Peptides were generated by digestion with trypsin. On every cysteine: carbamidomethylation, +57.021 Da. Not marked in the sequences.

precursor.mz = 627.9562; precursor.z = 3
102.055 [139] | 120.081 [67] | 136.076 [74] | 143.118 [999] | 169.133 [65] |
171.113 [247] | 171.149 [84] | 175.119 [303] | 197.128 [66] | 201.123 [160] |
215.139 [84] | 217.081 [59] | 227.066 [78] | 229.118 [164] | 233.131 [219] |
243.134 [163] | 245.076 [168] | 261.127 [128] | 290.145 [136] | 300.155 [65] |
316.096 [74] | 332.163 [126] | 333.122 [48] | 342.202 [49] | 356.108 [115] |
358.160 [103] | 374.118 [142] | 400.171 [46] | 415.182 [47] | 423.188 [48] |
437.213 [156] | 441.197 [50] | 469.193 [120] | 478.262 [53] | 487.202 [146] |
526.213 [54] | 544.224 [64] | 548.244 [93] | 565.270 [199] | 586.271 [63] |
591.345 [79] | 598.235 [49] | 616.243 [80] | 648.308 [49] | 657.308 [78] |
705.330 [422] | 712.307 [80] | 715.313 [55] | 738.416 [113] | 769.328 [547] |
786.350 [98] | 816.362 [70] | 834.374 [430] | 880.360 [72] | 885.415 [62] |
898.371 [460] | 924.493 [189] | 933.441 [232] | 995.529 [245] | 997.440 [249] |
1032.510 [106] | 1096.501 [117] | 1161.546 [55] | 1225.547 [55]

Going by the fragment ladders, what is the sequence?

A neutral mass of 1880.847 Da follows from the precursor at m/z 627.9562 with charge 3+.

The y series goes from the C-terminus, and its starting value is water plus a proton (19.018):
y1 175.119: +156.101 = R
y2 290.145: +115.026 = D
y3 437.213: +147.068 = F
y4 565.270: +128.057 = Q
y5 712.307: +147.037 = M(+15.99)
y6 769.328: +57.021 = G
y7 898.371: +129.043 = E
y8 997.440: +99.069 = V
y9 1096.501: +99.061 = V
y10 1225.547: +129.046 = E
Subtracting the last y ion from MH+: 656.31 = an unresolved gap

b ions in order from the N-terminus, measured from a proton (1.007):
b2 171.113: +170.106 = a gap consistent with A + V, or G + L/I
b3 300.155: +129.042 = E
b4 415.182: +115.027 = D
b5 544.224: +129.042 = E
b6 657.308: +113.084 = L/I
b7 786.350: +129.042 = E
b8 885.415: +99.065 = V

Result: {170.106}EDELEVVEGM(ox)QFDR, incomplete where a mass is shown. Mass does not tell L from I, so L stands for either.

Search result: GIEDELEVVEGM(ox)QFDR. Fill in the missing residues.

170.106 = GI (calculated 170.106)
Its calculated mass is 1880.846 Da, and the precursor gives 1880.847.

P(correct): 99%
Peak labels: 143.118 = a2 | 769.328 = y6 | 898.371 = y7 | 834.374 = y7-CH4SO | 705.330 = y6-CH4SO | 175.119 = y1 | 997.440 = y8 | 171.113 = b2 | 933.441 = y8-CH4SO | 565.270 = y4 | 245.076 = internal ED | 229.118 = internal EV | 243.134 = internal IE | 201.123 = internal EV-CO | 437.213 = y3 | 487.202 = internal IEDE | 374.118 = internal EDE | 102.055 = imm(E) | 290.145 = y2 | 1096.501 = y9 | 356.108 = internal EDE-H2O | 1032.510 = y9-CH4SO | 358.160 = internal IED | 786.350 = b7 | 548.244 = y4-NH3 | 215.139 = internal IE-CO | 712.307 = y5 | 657.308 = b6 | 227.066 = internal ED-H2O | 880.360 = y7-H2O | 120.081 = imm(F) | 300.155 = b3 | 544.224 = b5 | 885.415 = b8 | 217.081 = internal ED-CO | 1161.546 = y10-CH4SO | 1225.547 = y10 | 526.213 = b5-H2O | 648.308 = y5-CH4SO | 342.202 = internal LEV | 333.122 = internal GM(ox)Q | 415.182 = b4